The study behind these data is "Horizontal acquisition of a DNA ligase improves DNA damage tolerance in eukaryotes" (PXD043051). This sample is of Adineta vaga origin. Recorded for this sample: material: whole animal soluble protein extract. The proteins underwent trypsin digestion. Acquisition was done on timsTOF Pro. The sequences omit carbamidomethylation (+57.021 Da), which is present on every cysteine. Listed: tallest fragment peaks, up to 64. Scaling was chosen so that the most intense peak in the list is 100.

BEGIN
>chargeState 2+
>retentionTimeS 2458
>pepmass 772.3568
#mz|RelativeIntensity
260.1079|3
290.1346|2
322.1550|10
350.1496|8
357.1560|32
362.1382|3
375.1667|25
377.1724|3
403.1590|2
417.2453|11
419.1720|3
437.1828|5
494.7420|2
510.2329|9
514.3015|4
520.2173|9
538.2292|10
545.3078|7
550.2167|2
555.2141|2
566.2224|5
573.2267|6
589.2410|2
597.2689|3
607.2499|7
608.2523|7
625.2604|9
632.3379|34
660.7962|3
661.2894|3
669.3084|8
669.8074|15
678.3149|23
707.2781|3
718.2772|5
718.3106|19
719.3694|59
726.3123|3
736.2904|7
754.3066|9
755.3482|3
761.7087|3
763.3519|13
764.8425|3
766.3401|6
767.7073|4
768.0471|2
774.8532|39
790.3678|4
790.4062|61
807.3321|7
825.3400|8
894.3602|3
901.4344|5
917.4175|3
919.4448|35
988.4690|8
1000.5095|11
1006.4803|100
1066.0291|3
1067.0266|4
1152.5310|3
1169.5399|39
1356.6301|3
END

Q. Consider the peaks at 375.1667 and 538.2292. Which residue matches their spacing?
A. The residue matching the gap of 163.0625 is tyrosine (Y), residue mass 163.0633.

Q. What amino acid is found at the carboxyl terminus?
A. The residue is arginine (R).

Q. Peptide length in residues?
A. Residues: 13.

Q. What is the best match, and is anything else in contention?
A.
#1 TSWYSEASSQEIR (very strong, 99%)

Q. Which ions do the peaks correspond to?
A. {"417.2453": "y3", "545.3078": "y4", "632.3379": "y5", "719.3694": "y6", "790.4062": "y7", "919.4448": "y8", "1006.4803": "y9", "1169.5399": "y10", "678.3149": "y11 2+", "375.1667": "b3", "538.2292": "b4", "625.2604": "b5", "754.3066": "b6", "825.3400": "b7", "901.4344": "y8-H2O", "988.4690": "y9-H2O", "494.7420": "y9-H2O 2+", "669.3084": "y11-H2O 2+", "669.8074": "y11-NH3 2+", "357.1560": "b3-H2O", "520.2173": "b4-H2O", "607.2499": "b5-H2O", "736.2904": "b6-H2O", "807.3321": "b7-H2O", "894.3602": "b8-H2O", "510.2329": "a4", "597.2689": "a5", "726.3123": "a6", "763.3519": "prec-H2O 2+", "322.1550": "int(WY-CO)", "350.1496": "int(WY)", "419.1720": "int(SWY-H2O)", "437.1828": "int(SWY)", "566.2224": "int(WYSE)"}

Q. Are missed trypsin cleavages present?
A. Missed cleavages: none.

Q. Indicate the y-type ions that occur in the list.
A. y3, y4, y5, y6, y7, y8, y9, y10 and y11.